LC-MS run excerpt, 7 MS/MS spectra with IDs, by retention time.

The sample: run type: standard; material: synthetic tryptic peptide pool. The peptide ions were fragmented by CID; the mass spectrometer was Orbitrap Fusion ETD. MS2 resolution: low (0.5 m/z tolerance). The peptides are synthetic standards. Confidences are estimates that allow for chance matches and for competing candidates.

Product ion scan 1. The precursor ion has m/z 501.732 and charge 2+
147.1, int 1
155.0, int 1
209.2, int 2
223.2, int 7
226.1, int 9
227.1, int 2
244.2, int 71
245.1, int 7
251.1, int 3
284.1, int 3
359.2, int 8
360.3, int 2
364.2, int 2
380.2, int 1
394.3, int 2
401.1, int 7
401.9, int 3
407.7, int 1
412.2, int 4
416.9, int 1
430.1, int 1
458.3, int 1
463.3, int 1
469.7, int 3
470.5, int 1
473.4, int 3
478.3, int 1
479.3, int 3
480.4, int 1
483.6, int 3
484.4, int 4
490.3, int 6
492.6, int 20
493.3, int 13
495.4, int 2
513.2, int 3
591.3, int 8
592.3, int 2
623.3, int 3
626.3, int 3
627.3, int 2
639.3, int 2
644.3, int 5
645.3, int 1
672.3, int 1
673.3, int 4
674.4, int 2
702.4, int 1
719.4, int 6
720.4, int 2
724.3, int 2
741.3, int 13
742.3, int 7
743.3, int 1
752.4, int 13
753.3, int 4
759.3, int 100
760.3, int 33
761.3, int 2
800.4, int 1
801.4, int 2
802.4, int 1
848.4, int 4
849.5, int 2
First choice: GPEQTMDPK
Confidence: 0.99
Monoisotopic mass: 1001.4488 Da
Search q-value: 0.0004
Precursor neutral mass: 1001.449 Da
Ions assigned:
759.3: b_7+
244.2: y_2+
760.3: b_7+ isotope
492.6: p-H2O++
741.3: b_7-H2O+
226.1: y_2-H2O+
359.2: y_3+
591.3: y_5+
719.4: y_6+
490.3: y_4+
644.3: b_6+
848.4: y_7+
412.2: b_4+
284.1: b_3+
626.3: b_6-H2O+
513.2: b_5+
592.3: y_5+ isotope
394.3: b_4-H2O+
720.4: y_6+ isotope
849.5: y_7+ isotope
360.3: y_3+ isotope
645.3: b_6+ isotope

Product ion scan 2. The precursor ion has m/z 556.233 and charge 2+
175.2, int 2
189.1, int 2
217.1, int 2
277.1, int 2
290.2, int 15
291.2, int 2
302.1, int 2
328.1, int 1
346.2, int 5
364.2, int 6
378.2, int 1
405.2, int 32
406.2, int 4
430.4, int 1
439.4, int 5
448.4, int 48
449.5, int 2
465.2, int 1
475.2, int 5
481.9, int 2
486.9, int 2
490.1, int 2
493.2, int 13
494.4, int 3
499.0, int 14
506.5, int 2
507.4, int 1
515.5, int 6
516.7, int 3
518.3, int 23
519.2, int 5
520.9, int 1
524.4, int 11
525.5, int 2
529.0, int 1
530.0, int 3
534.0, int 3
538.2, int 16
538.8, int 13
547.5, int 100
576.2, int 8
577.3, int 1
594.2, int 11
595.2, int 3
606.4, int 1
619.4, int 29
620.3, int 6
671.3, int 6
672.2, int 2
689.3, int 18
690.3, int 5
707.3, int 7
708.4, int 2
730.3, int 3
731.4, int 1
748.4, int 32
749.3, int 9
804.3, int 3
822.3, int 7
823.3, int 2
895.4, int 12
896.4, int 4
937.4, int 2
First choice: DTM[+15.9949]ETIDDR
Confidence: 0.99
Monoisotopic mass: 1110.4499 Da
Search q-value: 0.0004
Precursor neutral mass: 1110.451 Da
Ions assigned:
547.5: p-H2O++
448.4: y_7++
748.4: y_6+
405.2: y_3+
619.4: y_5+
518.3: y_4+
689.3: b_6-H2O+
290.2: y_2+
499.0: y_8++
493.2: b_4+
895.4: y_7+
594.2: b_5+
749.3: y_6+ isotope
576.2: b_5-H2O+
822.3: b_7+
707.3: b_6+
620.3: y_5+ isotope
364.2: b_3+
346.2: b_3-H2O+
475.2: b_4-H2O+
690.3: b_6-H2O+ isotope
519.2: y_4+ isotope
896.4: y_7+ isotope
406.2: y_3+ isotope
804.3: b_7-H2O+
730.3: y_6-H2O+
494.4: b_4+ isotope
595.2: b_5+ isotope
175.2: y_1+
217.1: b_2+
823.3: b_7+ isotope
937.4: b_8+
708.4: b_6+ isotope
577.3: b_5-H2O+ isotope

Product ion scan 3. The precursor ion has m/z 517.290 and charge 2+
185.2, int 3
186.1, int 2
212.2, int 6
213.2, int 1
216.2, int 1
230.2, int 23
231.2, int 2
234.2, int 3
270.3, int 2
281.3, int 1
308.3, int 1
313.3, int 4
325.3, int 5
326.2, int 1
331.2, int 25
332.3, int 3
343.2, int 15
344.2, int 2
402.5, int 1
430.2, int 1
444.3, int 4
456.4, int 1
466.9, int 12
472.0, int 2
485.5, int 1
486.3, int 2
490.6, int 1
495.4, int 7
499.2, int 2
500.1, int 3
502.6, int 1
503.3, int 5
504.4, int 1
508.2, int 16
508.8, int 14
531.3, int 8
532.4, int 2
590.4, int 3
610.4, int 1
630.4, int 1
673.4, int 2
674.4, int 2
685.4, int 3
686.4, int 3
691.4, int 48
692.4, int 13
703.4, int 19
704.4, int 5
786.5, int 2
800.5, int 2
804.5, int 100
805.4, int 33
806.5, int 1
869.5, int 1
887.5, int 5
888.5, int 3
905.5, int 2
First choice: TKIC[+57.0215]SLPSK
Confidence: 0.99
Monoisotopic mass: 1032.5638 Da
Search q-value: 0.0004
Precursor neutral mass: 1032.565 Da
Ions assigned:
804.5: y_7+
691.4: y_6+
805.4: y_7+ isotope
331.2: y_3+
230.2: b_2+
703.4: b_6+
508.2: p-H2O++
343.2: b_3+
692.4: y_6+ isotope
466.9: y_8++
531.3: y_5+
212.2: b_2-H2O+
887.5: b_8+
325.3: b_3-H2O+
704.4: b_6+ isotope
503.3: b_4+
313.3: y_3-H2O+
444.3: y_4+
888.5: b_8+ isotope
685.4: b_6-H2O+
234.2: y_2+
590.4: b_5+
786.5: y_7-H2O+
486.3: b_4-NH3+
800.5: b_7+
532.4: y_5+ isotope
504.4: b_4+ isotope

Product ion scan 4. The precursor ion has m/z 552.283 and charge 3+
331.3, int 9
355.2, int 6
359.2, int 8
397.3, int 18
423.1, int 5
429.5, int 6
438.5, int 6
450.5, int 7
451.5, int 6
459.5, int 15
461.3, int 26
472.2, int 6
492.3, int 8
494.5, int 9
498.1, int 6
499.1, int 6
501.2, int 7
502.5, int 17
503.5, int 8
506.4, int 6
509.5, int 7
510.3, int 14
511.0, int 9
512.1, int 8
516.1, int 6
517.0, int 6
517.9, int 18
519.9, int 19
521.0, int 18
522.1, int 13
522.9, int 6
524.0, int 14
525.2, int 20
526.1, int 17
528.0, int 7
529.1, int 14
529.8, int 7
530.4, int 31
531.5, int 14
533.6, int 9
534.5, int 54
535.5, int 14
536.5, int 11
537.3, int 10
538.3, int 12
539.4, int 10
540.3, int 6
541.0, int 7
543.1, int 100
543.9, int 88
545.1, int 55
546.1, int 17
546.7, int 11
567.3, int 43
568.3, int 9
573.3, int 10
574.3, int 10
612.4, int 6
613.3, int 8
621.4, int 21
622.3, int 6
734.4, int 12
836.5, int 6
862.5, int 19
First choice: RGESHPEQISYPVR
Confidence: 0.90
Monoisotopic mass: 1653.8223 Da
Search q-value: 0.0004
Precursor neutral mass: 1653.827 Da
Ions assigned:
534.5: y_4+
567.3: b_5+
461.3: b_8++ or b_12+++
621.4: y_5+
862.5: y_7+
397.3: b_7++
517.9: b_9++
535.5: y_4+ isotope
734.4: y_6+
568.3: b_5+ isotope
613.3: y_10++
622.3: y_5+ isotope

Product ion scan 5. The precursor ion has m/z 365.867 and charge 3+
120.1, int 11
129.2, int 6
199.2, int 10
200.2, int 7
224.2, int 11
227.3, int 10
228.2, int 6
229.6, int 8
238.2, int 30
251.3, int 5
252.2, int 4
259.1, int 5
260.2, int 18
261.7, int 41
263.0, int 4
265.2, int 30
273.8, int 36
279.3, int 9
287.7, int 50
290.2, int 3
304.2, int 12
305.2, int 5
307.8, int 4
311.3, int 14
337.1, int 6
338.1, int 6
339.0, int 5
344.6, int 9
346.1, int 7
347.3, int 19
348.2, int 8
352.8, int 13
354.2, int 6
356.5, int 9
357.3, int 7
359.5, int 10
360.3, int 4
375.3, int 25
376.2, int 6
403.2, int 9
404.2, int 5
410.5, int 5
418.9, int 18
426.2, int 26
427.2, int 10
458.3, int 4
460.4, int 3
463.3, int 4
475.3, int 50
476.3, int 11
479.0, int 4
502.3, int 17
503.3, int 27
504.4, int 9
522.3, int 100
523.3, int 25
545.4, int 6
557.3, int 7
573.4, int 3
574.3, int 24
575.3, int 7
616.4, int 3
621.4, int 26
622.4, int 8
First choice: KM[+15.9949]AQVFDLK
Confidence: 0.99
Monoisotopic mass: 1094.5794 Da
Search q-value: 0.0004
Precursor neutral mass: 1094.579 Da
Ions assigned:
522.3: y_4+
287.7: b_5++
475.3: b_4+ or b_8++
261.7: y_4++
238.2: b_4++
621.4: y_5+
523.3: y_4+ isotope
375.3: y_3+
574.3: b_5+
347.3: b_3+
260.2: y_2+
418.9: b_7++
311.3: y_5++
120.1: imm F
622.4: y_5+ isotope
575.3: b_5+ isotope
376.2: y_3+ isotope
129.2: y_1-H2O+
259.1: b_2-NH3+

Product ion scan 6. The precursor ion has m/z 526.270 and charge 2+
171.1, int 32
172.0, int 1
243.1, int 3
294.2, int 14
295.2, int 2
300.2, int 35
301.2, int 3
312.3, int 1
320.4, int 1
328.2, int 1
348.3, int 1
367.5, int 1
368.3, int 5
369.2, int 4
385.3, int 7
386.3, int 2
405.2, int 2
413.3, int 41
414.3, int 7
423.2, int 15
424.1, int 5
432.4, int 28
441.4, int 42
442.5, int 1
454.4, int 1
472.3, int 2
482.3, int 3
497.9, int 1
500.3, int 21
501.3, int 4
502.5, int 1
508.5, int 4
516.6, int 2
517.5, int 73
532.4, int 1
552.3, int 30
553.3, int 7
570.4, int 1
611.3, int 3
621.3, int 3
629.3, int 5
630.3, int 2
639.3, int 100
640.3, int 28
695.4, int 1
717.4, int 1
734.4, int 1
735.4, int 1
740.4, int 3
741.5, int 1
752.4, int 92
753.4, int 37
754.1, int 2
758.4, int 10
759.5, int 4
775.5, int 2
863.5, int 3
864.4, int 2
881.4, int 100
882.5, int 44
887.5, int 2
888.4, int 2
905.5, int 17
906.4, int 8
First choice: GLELSEEFK
Confidence: 0.99
Monoisotopic mass: 1050.5233 Da
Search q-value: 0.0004
Precursor neutral mass: 1050.525 Da
Ions assigned:
881.4: y_7+
639.3: y_5+
752.4: y_6+
517.5: p-H2O++
882.5: y_7+ isotope
441.4: y_7++
413.3: b_4+
753.4: y_6+ isotope
300.2: b_3+
171.1: b_2+
552.3: y_4+
432.4: y_7-H2O++
640.3: y_5+ isotope
500.3: b_5+
905.5: b_8+
423.2: y_3+
294.2: y_2+
758.4: b_7+
906.4: b_8+ isotope
553.3: y_4+ isotope
385.3: a_4+
414.3: b_4+ isotope
629.3: b_6+
424.1: y_3+ isotope
501.3: b_5+ isotope
759.5: b_7+ isotope
863.5: y_7-H2O+
621.3: y_5-H2O+
482.3: b_5-H2O+
740.4: b_7-H2O+
611.3: b_6-H2O+
887.5: b_8-H2O+
630.3: b_6+ isotope
741.5: b_7-H2O+ isotope

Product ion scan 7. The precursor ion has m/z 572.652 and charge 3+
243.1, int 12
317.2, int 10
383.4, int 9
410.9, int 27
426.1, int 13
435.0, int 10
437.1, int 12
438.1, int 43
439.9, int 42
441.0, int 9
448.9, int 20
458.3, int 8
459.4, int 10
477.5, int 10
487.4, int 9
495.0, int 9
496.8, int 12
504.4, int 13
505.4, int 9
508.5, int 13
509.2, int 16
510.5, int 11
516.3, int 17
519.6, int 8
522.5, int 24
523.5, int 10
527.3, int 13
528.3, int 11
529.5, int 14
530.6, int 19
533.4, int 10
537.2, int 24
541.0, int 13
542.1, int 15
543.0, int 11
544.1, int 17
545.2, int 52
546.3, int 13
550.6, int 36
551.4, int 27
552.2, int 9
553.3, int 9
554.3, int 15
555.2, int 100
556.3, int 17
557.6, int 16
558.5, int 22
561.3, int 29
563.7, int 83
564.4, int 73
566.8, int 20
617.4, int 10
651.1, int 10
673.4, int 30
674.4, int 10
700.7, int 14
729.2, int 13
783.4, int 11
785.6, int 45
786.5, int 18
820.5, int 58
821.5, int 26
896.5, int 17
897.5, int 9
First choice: KYYLQSLFQEVGIK
Confidence: 0.99
Monoisotopic mass: 1714.9294 Da
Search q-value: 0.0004
Precursor neutral mass: 1714.934 Da
Ions assigned:
820.5: y_7+
545.2: y_5+
785.6: b_13++
439.9: b_7-H2O++
673.4: y_6+
410.9: y_7++
821.5: y_7+ isotope
522.5: b_8++
448.9: b_7++
896.5: b_7+
700.7: b_11++
546.3: y_5+ isotope
729.2: b_12++
783.4: b_6+
651.1: b_10++
674.4: y_6+ isotope
317.2: y_3+
897.5: b_7+ isotope